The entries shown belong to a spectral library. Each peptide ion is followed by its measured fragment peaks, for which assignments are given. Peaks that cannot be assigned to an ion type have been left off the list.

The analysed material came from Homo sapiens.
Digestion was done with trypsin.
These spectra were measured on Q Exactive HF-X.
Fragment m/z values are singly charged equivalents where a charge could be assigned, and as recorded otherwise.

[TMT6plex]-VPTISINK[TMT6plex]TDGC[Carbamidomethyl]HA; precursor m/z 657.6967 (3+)
110.071   82 Imm-H
133.043   4 Imm-C(cam)
209.103   6 y2-H2O
227.114   33 y2
230.170   100 tag ion
301.244   41 a1
329.239   55 b1
444.166   8 y4
527.339   14 b3
640.423   6 b4
709.446   5 b5-H2O
727.456   9 b5
1311.844   7 b8
1584.937   8 b11
1642.843   7 y13
Match probability: 0.99

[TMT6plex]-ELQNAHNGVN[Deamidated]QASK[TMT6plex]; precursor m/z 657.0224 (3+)
110.071   100 Imm-H
172.071   5 NG internal
230.169   33 tag ion
252.109   8 HN internal
271.140   4 NGV internal
309.130   2 HNG internal
331.217   3 a1
359.212   11 b1
376.275   16 y1
463.307   28 y2
472.296   15 b2
534.345   36 y3
600.355   31 b3
644.393   3 y4-H2O
645.375   11 y4-NH3
662.403   58 y4
686.404   5 a4
714.398   64 b4
757.440   19 a5
760.406   5 y5-NH3
777.430   68 y5
785.435   80 b5
876.496   4 y6
894.497   24 a6
922.493   33 b6
933.520   15 y7
1008.542   6 a7
1019.513   5 b7-NH3
1036.537   45 b7
1047.561   10 y8
1076.536   10 b8-NH3
1093.557   80 b8
1164.631   17 a9
1192.628   6 b9
1307.655   7 b10
Match probability: 0.99

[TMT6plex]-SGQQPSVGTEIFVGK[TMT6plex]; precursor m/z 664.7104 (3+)
101.071   5 Imm-Q
102.055   29 Imm-E
120.081   42 Imm-F
230.170   100 tag ion
376.276   21 y1
433.297   23 y2
502.283   7 b3
532.366   10 y3
540.302   23 y13(3+)
630.341   19 b4
679.435   10 y4
796.414   4 b6-H2O
814.424   4 b6
Match probability: 0.99

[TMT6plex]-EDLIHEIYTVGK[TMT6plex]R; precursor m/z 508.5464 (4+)
102.055   2 Imm-E
110.071   100 Imm-H
136.076   11 Imm-Y
175.119   12 y1
215.139   7 EI-CO internal
230.170   19 tag ion
239.114   7 HE-CO internal
243.134   3 EI internal
249.098   4 HE-H2O internal
267.109   13 HE internal
344.737   3 y4(2+)
359.212   5 b1
362.182   3 IHE-H2O internal
380.193   4 IHE internal
474.240   85 b2
572.371   9 y3-NH3
587.323   67 b3
671.441   3 y4-NH3
672.413   7 a4
700.407   40 b4
772.486   4 y5-NH3
789.516   7 y5
837.466   15 b5
952.577   28 y6
966.509   16 b6
1065.661   50 y7
1079.594   3 b7
1176.697   8 y8-H2O
1194.703   81 y8
1331.762   62 y9
2031.161   5 precursor
Match probability: 0.99

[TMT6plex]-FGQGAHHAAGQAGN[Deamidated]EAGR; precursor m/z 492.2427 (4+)
101.071   15 Imm-Q
102.055   6 Imm-E
110.071   97 Imm-H
112.087   7 Imm-R-NH3
158.092   18 y1-NH3
173.056   8 GN[Deamidated] internal
175.119   41 y1
209.103   13 AH internal
215.114   9 y2-NH3
217.082   8 N[Deamidated]E-CO internal
230.170   28 tag ion
232.140   17 y2
245.077   6 N[Deamidated]E internal
286.151   12 y3-NH3
302.098   4 GN[Deamidated]E internal
303.178   75 y3
414.225   10 b6(2+)
414.723   11 b6(2+)+i
432.220   56 y4
434.261   7 b2
509.265   4 b8-H2O(2+)
547.247   38 y5
604.268   59 y6
619.341   10 b4
662.382   8 a5
675.305   14 y7
690.377   31 b5
799.442   32 a6
827.437   64 b6
936.501   50 a7
964.497   100 b7
1007.537   10 a8
1035.533   74 b8
1106.570   41 b9
1163.591   38 b10
1263.656   6 a11
1291.651   23 b11
Match probability: 0.99